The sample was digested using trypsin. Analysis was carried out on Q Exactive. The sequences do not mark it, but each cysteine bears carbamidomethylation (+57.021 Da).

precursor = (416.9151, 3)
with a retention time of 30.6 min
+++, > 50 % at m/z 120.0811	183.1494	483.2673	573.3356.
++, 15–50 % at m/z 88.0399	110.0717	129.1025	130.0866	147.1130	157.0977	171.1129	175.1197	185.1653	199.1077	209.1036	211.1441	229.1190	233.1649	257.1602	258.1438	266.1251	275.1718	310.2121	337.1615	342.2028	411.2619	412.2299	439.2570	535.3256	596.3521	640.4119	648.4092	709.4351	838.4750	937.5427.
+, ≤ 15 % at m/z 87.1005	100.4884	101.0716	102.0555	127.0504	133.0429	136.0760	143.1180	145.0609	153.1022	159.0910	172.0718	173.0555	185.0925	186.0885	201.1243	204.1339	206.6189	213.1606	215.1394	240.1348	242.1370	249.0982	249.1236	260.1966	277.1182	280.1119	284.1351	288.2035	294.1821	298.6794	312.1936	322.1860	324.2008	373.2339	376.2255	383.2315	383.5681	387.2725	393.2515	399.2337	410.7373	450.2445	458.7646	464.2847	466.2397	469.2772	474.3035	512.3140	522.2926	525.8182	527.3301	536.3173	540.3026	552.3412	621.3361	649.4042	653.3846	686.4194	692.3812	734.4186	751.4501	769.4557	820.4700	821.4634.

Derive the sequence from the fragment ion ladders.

The precursor m/z of 416.9151 at charge 3+ translates to a neutral mass of 1247.723 Da.

From a start of water plus a proton (19.018), the y ions read from the C-terminal end:
y1 147.1130: +128.0952 = K
y2 275.1718: +128.0588 = Q
y3 412.2299: +137.0581 = H
y4 483.2673: +71.0374 = A
y5 596.3521: +113.0848 = L/I
y6 709.4351: +113.0830 = L/I
y7 838.4750: +129.0399 = E
y8 937.5427: +99.0677 = V
The gap from the last y ion to the whole peptide (MH+) is 311.19, which corresponds to residues left unassigned

b series, N-terminal end first, starting from the mass of a proton (1.007):
b2 199.1077: +198.1004 = a gap (could be P + T, in either order)
b3 312.1936: +113.0859 = L/I
b4 411.2619: +99.0683 = V
b5 540.3026: +129.0407 = E
b6 653.3846: +113.0820 = L/I

The steps fix [198.1004 Da]LVELLAHQK, where a mass stands for residues that they leave open. L = Leu or Ile.

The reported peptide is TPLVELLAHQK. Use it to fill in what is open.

198.1004 = TP (calculated 198.100)
Its calculated mass is 1247.724 Da, and the precursor gives 1247.723.

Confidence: 99%
Interpreted peaks: 147.1130 is y1; 275.1718 is y2; 412.2299 is y3; 206.6189 is y3++; 483.2673 is y4; 242.1370 is y4++; 596.3521 is y5; 298.6794 is y5++; 709.4351 is y6; 838.4750 is y7; 937.5427 is y8; 469.2772 is y8++; 525.8182 is y9++; 383.2315 is y10+++; 199.1077 is b2; 312.1936 is b3; 411.2619 is b4; 540.3026 is b5; 653.3846 is b6; 129.1025 is y1-H2O; 130.0866 is y1-NH3; 257.1602 is y2-H2O; 258.1438 is y2-NH3; 466.2397 is y4-NH3; 820.4700 is y7-H2O; 410.7373 is y7-H2O++; 294.1821 is b3-H2O; 393.2515 is b4-H2O; 522.2926 is b5-H2O; 171.1129 is a2; 310.2121 is PLV internal; 322.1860 is LAH internal; 337.1615 is AHQ internal; 342.2028 is LVE internal; 439.2570 is PLVE internal; 450.2445 is LAHQ internal; 552.3412 is PLVEL internal; 101.0716 is immonium Q; 102.0555 is immonium E; 110.0717 is immonium H; 383.5681 is y10+++ 13C